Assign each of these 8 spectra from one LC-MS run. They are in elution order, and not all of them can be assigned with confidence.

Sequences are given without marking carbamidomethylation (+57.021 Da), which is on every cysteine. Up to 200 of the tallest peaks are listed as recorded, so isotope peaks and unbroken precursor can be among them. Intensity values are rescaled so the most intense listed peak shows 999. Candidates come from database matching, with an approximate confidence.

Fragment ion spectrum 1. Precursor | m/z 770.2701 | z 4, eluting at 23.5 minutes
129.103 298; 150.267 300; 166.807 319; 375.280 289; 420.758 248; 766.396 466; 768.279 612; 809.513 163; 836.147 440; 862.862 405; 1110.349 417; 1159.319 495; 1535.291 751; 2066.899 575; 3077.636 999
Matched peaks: -
Putative peptide: not identified

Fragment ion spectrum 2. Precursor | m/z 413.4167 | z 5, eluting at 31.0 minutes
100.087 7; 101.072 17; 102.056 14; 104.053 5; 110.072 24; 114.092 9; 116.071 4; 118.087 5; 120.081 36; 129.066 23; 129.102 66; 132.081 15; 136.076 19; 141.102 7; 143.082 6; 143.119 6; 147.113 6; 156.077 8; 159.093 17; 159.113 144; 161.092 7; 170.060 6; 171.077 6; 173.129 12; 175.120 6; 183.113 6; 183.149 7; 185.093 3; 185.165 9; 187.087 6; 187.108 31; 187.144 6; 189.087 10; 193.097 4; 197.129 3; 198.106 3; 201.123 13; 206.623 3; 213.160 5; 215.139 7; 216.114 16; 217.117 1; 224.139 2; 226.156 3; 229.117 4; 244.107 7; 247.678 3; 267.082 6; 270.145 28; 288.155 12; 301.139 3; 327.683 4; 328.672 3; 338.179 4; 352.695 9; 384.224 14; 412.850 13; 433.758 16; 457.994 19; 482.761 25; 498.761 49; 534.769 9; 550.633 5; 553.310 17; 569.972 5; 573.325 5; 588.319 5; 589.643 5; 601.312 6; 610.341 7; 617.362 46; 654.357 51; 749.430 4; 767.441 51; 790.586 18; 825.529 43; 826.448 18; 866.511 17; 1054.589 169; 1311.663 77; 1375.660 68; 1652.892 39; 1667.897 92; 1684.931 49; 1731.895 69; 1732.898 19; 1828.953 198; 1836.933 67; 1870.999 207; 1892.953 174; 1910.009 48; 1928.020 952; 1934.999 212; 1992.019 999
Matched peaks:
- y5++, 288.155
- y17, 1934.999
- b5, 654.357
- b5++, 327.683
- b6 +I, 767.441
- b6++, 384.224
- b3-H2O++, 198.106
- b6-H2O, 749.430
- a1, 101.072
- imm(M), 104.053
Putative peptide: QQRQLITVTMSSDSRVVD
How sure: 55%

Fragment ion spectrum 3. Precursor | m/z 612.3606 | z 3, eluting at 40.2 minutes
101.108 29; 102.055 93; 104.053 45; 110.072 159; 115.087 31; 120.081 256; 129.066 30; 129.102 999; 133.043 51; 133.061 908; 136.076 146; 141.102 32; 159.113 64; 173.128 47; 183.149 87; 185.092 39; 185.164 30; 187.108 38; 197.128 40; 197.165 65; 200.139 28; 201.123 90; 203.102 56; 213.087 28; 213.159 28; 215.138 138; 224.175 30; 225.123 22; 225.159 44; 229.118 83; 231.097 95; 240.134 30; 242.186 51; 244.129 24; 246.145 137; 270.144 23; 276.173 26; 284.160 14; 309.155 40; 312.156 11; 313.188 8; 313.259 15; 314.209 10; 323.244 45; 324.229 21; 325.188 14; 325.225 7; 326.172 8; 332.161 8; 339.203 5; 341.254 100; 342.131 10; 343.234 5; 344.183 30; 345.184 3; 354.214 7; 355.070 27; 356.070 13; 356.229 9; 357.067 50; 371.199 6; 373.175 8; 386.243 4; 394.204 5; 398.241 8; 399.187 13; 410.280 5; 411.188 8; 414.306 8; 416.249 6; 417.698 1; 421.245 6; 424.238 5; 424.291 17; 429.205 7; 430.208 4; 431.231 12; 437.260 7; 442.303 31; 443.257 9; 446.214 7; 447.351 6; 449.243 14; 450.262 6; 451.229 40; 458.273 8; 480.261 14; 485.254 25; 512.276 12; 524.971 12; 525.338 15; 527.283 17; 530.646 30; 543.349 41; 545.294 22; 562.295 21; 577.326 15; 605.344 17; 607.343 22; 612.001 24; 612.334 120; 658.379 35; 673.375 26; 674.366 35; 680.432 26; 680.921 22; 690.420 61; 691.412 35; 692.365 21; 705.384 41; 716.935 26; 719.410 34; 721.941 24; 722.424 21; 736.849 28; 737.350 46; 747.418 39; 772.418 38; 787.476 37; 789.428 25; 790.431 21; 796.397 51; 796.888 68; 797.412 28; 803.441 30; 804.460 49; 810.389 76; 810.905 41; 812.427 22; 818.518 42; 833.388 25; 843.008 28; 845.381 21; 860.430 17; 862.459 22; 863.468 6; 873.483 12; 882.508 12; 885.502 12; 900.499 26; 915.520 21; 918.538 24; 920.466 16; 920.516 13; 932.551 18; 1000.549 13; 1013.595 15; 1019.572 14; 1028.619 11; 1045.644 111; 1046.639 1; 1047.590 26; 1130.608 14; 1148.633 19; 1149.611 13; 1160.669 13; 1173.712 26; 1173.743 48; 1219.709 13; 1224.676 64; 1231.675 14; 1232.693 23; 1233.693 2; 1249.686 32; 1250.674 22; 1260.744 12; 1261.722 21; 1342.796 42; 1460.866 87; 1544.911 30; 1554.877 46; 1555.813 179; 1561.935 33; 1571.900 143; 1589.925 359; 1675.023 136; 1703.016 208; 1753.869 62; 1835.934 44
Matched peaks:
- y1 +N, 133.061
- y2 +L, 246.145
- b2 +KL, 242.186
- b3 +V, 341.254
- b4 +T, 442.303
- b5 +T, 543.349
- b6 +F, 690.420
- b7 +K, 818.518
- b8 +N, 932.551
- b9 +I, 1045.644
- b10 +K, 1173.743
- b12++ +SV, 680.432
- b13 +T, 1460.866
- b14 +E, 1589.925
- b15 +L, 1703.016
- y2-NH3, 229.118
- y7-H2O, 772.418
- y8-H2O, 885.502
- y8-H2O++, 443.257
- y9-NH3, 1000.549
- b2-H2O, 224.175
- b2-NH3, 225.159
- b3-H2O, 323.244
- b3-NH3, 324.229
- b4-H2O, 424.291
- b5-H2O, 525.338
- b8-NH3, 915.520
- b8-NH3++, 458.273
- b9-NH3, 1028.619
- b12-NH3, 1342.796
- b13-H2O++, 721.941
- b13-NH3++, 722.424
- b14-H2O, 1571.900
- b15-H2O++, 843.008
- a1, 101.108
- a3, 313.259
- a4, 414.306
- a14, 1561.935
- a15, 1675.023
- internal LVT, 314.209
- internal TEL-H2O, 326.172
- internal TEL, 344.183
- internal KNI, 356.229
- internal KSVT, 416.249
- internal VTTF, 449.243
- imm(E), 102.055
- imm(F), 120.081
- internal TEL iso1, 345.184
- b9 iso1, 1046.639
Putative peptide: KLVTTFKNIKSVTELN
How sure: 99%
Theoretical neutral mass: 1834.0564 Da; Error: +1.9 ppm; Intensity explained: 41%; Taxon: Homo sapiens

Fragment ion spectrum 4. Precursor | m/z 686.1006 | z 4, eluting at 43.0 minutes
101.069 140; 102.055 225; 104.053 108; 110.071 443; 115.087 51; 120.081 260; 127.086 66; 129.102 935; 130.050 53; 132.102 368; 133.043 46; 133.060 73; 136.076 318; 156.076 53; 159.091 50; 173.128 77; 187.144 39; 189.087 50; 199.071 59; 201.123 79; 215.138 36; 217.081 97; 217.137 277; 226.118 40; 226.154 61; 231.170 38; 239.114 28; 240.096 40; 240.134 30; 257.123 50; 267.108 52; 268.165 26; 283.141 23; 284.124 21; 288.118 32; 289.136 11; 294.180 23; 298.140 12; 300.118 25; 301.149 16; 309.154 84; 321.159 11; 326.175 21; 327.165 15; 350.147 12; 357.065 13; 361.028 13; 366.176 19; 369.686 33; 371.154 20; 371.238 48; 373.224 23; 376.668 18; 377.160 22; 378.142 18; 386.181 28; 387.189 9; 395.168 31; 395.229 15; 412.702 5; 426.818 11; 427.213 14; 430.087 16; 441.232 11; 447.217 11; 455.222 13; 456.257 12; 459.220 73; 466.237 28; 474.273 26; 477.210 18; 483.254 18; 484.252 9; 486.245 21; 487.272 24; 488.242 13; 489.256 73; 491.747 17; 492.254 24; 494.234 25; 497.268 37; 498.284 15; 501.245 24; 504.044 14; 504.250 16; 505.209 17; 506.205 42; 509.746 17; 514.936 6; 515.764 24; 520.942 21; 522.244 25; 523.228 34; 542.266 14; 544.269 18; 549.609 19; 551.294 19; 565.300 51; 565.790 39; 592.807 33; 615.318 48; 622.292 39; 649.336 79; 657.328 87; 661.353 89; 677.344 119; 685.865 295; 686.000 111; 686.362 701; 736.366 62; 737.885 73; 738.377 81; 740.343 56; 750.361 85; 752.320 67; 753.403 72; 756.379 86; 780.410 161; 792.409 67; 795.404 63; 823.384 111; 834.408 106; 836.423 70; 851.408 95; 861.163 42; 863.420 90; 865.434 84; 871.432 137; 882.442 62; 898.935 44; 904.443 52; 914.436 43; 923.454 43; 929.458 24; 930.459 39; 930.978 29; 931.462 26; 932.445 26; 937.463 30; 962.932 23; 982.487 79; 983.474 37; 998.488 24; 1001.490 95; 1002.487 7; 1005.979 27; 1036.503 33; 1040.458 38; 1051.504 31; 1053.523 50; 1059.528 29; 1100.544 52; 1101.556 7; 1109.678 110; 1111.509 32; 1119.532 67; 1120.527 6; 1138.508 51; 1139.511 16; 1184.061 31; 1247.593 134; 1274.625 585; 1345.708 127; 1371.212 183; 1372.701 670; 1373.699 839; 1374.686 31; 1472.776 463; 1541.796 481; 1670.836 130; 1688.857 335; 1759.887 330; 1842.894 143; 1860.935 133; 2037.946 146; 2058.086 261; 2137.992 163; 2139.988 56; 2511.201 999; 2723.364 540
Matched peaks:
- y1 +L, 132.102
- y2 +V, 231.170
- y4 +HE, 497.268
- y6 +QQ, 753.403
- y7++ +Q, 441.232
- y8 +T, 982.487
- y8++, 491.747
- y9 +A, 1053.523
- b3 +MIK, 373.224
- b4 +T, 474.273
- b5++ +I, 294.180
- b8++ +ETR, 487.272
- b11 +DGE, 1274.625
- b12 +V, 1373.699
- b13 +V, 1472.776
- b14++ +S, 780.410
- b15 +E, 1688.857
- b16 +A, 1759.887
- b17 +T, 1860.935
- b17++, 930.978
- b22, 2511.201
- y4-H2O++, 240.134
- y6-NH3, 736.366
- y7-H2O, 863.420
- y9-NH3, 1036.503
- y19-NH3, 2137.992
- b4-H2O, 456.257
- b14-H2O, 1541.796
- b15-H2O, 1670.836
- b15-NH3++, 836.423
- b16-H2O++, 871.432
- b17-H2O, 1842.894
- b22-NH3++, 1247.593
- a2, 217.137
- a12, 1345.708
- internal TI-CO, 187.144
- internal SE-CO, 189.087
- internal SE-H2O, 199.071
- internal TI, 215.138
- internal SE, 217.081
- internal HE-CO, 239.114
- internal QQ, 257.123
- internal HE, 267.108
- internal ATQ-H2O, 283.141
- internal SEA, 288.118
- internal ATQ, 301.149
- internal HEV, 366.176
- internal VSEA, 387.189
- internal QHE, 395.168
- internal QHEV, 494.234
- internal QQQH, 522.244
- internal QQHE, 523.228
- imm(Q), 101.069
- imm(E), 102.055
- imm(M), 104.053
- imm(H), 110.071
Putative peptide: MIKTIETRDGEVVSEATQQQHEVL
How sure: 90%
Theoretical neutral mass: 2740.3702 Da; Error: +1.1 ppm; Intensity explained: 47%; Taxon: Homo sapiens

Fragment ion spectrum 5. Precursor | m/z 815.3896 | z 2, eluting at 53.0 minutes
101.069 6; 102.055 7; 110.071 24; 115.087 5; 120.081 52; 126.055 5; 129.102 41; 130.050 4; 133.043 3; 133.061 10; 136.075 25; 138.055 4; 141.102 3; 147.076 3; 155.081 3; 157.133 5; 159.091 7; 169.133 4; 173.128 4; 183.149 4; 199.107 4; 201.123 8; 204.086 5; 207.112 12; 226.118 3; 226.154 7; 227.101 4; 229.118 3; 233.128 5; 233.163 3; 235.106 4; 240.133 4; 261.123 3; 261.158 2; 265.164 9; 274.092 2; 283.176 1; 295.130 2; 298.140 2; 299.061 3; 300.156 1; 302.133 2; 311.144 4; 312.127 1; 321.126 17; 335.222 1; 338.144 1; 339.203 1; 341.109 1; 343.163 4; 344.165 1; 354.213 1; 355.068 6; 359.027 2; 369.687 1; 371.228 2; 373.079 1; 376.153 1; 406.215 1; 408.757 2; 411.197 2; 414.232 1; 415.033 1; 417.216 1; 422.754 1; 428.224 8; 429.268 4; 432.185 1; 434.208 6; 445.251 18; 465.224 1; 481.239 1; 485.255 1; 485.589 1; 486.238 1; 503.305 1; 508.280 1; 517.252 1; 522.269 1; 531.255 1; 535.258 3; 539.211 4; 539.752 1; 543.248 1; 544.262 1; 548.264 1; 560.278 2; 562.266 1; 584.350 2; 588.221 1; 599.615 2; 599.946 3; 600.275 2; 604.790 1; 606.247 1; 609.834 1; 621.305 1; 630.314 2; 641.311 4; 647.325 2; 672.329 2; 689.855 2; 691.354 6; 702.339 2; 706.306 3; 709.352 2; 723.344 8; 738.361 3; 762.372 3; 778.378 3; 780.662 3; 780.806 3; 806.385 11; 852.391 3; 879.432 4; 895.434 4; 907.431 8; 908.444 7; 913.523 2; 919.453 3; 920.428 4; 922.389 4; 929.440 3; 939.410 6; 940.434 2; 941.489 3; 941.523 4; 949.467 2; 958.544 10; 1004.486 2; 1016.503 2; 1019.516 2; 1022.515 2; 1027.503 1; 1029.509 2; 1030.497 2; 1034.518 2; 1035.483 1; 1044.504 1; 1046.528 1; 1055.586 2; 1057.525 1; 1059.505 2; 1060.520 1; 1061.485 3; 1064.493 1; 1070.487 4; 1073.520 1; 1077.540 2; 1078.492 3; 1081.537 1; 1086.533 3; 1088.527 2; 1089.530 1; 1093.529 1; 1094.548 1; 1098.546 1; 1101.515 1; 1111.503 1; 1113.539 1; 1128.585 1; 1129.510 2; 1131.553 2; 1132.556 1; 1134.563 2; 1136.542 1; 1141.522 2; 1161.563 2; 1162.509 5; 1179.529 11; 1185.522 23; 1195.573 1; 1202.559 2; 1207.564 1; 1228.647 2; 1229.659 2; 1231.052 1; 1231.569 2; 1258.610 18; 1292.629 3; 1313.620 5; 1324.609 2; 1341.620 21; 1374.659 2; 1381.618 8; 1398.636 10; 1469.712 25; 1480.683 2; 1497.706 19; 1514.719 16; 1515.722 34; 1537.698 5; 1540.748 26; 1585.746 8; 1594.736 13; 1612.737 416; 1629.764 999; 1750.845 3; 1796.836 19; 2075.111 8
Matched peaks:
- y1 +N, 133.061
- y4 +RGV, 445.251
- y5 +D, 560.278
- y6 +Y, 723.344
- y7 +E, 852.391
- y8 +S, 939.410
- y9++ +R, 548.264
- b2 +[Acetyl]-MF, 321.126
- b3 +L, 434.208
- b4 +T, 535.258
- b5 +R, 691.354
- b7 +SE, 907.431
- b8 +Y, 1070.487
- b9 +D, 1185.522
- b10 +R, 1341.620
- b11 +G, 1398.636
- b12 +V, 1497.706
- y4-NH3, 428.224
- y5-NH3, 543.248
- y8-NH3, 922.389
- y9-NH3, 1078.492
- y9-NH3++, 539.752
- y10-NH3, 1179.529
- y11-NH3, 1292.629
- b4-H2O, 517.252
- b11-NH3, 1381.618
- b12-NH3, 1480.683
- a3, 406.215
- a7, 879.432
- a10, 1313.620
- a12, 1469.712
- parent-H2O++, 806.385
- parent, 1629.764
- imm(E), 102.055
- imm(F), 120.081
- imm(Y), 136.075
Putative peptide: [Acetyl]-MFLTRSEYDRGVN
How sure: 90%
Theoretical neutral mass: 1628.7617 Da; Error: +1.8 ppm; Intensity explained: 57%; Taxon: Homo sapiens

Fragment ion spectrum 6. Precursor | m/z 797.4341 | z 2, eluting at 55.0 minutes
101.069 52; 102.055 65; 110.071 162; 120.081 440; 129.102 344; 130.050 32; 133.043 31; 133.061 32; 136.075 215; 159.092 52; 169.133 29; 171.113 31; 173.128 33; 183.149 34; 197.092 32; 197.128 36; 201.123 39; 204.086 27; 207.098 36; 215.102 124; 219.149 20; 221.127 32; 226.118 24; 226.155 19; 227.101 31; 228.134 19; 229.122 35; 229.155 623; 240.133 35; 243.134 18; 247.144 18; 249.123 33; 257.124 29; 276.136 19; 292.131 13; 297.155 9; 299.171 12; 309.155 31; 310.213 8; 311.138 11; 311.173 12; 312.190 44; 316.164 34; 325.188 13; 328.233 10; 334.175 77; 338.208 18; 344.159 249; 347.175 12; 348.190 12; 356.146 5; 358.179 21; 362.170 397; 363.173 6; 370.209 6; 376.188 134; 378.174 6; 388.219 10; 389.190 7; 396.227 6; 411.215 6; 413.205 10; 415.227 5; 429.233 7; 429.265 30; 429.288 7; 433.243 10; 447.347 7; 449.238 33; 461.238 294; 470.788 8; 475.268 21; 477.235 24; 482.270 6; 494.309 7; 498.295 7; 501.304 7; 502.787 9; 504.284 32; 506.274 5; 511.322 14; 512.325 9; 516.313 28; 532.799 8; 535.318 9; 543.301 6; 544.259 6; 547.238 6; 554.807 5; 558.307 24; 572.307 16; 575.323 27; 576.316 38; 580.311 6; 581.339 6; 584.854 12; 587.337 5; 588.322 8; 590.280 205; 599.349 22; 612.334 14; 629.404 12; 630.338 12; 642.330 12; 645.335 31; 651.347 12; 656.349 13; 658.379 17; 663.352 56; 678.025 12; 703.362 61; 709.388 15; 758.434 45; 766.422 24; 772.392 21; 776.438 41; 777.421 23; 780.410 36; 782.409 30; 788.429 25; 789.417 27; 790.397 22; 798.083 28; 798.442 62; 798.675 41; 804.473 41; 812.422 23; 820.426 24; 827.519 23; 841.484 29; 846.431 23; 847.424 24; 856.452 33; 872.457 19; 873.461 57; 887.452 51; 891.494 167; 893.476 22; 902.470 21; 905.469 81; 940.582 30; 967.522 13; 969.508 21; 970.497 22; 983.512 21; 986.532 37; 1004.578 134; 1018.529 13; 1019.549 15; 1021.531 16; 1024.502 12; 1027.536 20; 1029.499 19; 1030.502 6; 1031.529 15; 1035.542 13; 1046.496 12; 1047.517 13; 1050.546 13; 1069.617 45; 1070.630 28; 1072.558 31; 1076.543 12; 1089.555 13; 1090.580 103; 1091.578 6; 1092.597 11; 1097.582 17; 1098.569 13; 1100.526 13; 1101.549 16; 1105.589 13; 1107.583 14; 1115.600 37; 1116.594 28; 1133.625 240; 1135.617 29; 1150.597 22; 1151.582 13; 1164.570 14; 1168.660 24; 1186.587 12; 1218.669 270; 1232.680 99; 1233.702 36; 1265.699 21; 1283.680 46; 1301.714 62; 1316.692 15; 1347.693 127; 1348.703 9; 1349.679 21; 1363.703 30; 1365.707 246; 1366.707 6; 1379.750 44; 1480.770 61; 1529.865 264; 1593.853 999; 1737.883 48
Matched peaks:
- y2 +PI, 229.155
- y3 +M[Oxidation], 376.188
- y4 +K, 504.284
- y5 +A, 575.323
- y8 +STK, 891.494
- y9 +L, 1004.578
- y9++, 502.787
- y10 +E, 1133.625
- y11 +V, 1232.680
- y12 +F, 1379.750
- b2 +[Acetyl]-AT, 215.102
- b3 +F, 362.170
- b4 +V, 461.238
- b5 +E, 590.280
- b6 +L, 703.362
- b7 +S, 790.397
- b9 +TK, 1019.549
- b10 +A, 1090.580
- b11 +K, 1218.669
- b12 +M[Oxidation], 1365.707
- y3-CH4SO, 312.190
- y3-H2O, 358.179
- y5-CH4SO, 511.322
- y9-CH4SO, 940.582
- y10-CH4SO, 1069.617
- y10-H2O, 1115.600
- y10-H2O++, 558.307
- b2-H2O, 197.092
- b3-H2O, 344.159
- b7-H2O, 772.392
- b10-H2O, 1072.558
- b12-CH4SO, 1301.714
- b12-H2O, 1347.693
- a3, 334.175
- a4, 433.243
- parent-H2O++, 788.429
- parent, 1593.853
- internal LS-CO, 173.128
- internal LS, 201.123
- internal FV-CO, 219.149
- internal TF-CO, 221.127
- internal EL, 243.134
- internal FV, 247.144
- internal TF, 249.123
- internal KM[Oxidation], 276.136
- internal KAK, 328.233
- internal AKM[Oxidation], 347.175
- internal TFV, 348.190
- internal STKA, 388.219
- internal VELS, 429.233
- internal KAKM[Oxidation], 475.268
- internal TFVE, 477.235
- imm(E), 102.055
- imm(F), 120.081
- b3 iso1, 363.173
- y5-CH4SO iso1, 512.325
- y10-CH4SO iso1, 1070.630
- b10 iso1, 1091.578
- y10-H2O iso1, 1116.594
- b12-H2O iso1, 1348.703
- b12 iso1, 1366.707
Putative peptide: [Acetyl]-ATFVELSTKAKM[Oxidation]PI
How sure: 99%
Theoretical neutral mass: 1592.8484 Da; Error: +3.3 ppm; Intensity explained: 61%

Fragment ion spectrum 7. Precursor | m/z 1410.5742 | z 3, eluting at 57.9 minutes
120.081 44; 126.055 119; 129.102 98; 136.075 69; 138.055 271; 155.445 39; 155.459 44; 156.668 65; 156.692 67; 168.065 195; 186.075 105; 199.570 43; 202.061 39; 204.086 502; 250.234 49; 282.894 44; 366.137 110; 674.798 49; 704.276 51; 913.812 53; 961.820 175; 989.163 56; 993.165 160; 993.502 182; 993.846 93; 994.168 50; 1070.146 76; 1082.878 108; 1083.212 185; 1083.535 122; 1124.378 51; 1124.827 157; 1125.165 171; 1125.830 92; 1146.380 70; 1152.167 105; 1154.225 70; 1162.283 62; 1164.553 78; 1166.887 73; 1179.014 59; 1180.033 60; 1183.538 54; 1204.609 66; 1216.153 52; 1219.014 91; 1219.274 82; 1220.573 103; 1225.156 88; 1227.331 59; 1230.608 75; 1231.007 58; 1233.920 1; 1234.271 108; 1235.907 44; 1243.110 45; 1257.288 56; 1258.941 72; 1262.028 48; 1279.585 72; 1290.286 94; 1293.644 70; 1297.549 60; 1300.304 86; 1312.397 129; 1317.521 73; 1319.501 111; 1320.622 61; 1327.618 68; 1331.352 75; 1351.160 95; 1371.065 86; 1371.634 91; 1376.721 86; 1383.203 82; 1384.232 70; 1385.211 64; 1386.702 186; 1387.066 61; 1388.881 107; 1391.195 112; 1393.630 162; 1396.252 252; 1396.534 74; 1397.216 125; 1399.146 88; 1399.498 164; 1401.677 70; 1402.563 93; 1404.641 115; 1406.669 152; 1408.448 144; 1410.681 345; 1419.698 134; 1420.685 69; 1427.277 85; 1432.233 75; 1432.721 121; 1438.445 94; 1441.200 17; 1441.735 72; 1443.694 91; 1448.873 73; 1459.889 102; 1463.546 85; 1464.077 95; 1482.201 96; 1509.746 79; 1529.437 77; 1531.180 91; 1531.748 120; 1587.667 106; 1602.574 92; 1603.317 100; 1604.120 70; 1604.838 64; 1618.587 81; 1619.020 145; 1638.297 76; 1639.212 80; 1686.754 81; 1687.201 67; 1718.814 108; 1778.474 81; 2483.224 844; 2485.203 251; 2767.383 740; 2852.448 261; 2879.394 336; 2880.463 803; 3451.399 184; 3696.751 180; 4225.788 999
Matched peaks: -
Putative peptide: none found

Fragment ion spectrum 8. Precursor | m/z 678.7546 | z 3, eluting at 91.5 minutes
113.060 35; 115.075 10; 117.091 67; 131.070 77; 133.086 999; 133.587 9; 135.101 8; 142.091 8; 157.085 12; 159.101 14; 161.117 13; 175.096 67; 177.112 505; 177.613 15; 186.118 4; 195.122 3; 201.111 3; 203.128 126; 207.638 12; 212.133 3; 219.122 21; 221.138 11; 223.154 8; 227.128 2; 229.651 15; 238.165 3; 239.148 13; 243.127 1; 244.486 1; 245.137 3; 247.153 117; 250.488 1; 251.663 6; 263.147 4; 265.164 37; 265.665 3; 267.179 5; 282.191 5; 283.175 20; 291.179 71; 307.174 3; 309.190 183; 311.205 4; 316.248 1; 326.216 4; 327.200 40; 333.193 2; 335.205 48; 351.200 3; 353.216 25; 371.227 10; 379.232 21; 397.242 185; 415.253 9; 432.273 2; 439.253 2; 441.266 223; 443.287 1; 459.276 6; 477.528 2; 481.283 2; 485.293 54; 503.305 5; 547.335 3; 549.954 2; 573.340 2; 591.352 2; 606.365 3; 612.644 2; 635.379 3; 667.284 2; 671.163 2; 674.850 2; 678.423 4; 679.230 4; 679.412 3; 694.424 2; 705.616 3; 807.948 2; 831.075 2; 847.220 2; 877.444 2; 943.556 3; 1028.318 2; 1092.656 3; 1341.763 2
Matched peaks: -
Putative peptide: unknown

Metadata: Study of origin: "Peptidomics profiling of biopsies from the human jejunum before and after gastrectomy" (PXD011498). Source species: Homo sapiens. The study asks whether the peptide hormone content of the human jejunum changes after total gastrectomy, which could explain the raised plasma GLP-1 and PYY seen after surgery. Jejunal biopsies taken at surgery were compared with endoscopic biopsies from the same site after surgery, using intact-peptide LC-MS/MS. The sample: material: jejunum biopsy tissue; extract: peptides, guanidine HCl homogenate, acetonitrile precipitation, HLB solid phase extraction, reduced and alkylated. The peptides went into the measurement without being digested by a protease. Source instrument: Q Exactive.